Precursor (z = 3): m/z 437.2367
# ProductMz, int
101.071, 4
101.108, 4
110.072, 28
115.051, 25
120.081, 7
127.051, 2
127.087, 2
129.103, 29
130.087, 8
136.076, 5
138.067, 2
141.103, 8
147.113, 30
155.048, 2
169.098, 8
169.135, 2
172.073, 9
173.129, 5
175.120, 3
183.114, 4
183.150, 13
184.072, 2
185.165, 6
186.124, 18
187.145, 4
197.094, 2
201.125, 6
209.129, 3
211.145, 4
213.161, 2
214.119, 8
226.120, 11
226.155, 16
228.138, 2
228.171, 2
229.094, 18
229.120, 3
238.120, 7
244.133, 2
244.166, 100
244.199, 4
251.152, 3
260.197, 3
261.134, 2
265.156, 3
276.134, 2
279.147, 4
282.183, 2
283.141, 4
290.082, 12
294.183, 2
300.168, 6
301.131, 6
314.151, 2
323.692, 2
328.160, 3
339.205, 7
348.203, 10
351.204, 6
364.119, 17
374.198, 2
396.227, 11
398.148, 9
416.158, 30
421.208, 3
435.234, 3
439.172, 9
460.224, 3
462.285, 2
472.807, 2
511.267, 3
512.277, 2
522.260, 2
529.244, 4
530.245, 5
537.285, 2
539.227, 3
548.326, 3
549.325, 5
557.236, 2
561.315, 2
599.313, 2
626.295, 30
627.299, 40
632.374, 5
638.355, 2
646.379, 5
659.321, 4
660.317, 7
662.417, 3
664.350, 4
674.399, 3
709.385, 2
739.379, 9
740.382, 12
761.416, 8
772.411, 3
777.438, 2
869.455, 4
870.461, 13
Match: GGNVLPIHYDPK - 0.99
Backbone bonds with an ion: 9 of 11
Protein's organism: Saccharomyces cerevisiae
Measured neutral mass: 1308.688 Da
Matched peaks: imm(K) 101.108, imm(H) 110.072, b2 115.051, y1-H2O 129.103, y1-NH3 130.087, imm(Y) 136.076, y1 147.113, y2-H2O 226.155, b3 229.094, y2 244.166, a4 300.168, b4 328.160, int PIH 348.203, int HYD 416.158, y7(2+) 435.234, int PIHY 511.267, y4 522.260, int IHYD 529.244, int PIHYD 626.295, y5 659.321, y6 772.411, y7 869.455

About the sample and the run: The origin of the sample is Saccharomyces cerevisiae. Experimental condition: material: mitochondria; genotype: wild type; method: Orbitrap Exploris 480, DDA positive mode. The protease here was trypsin. Fragmentation | HCD.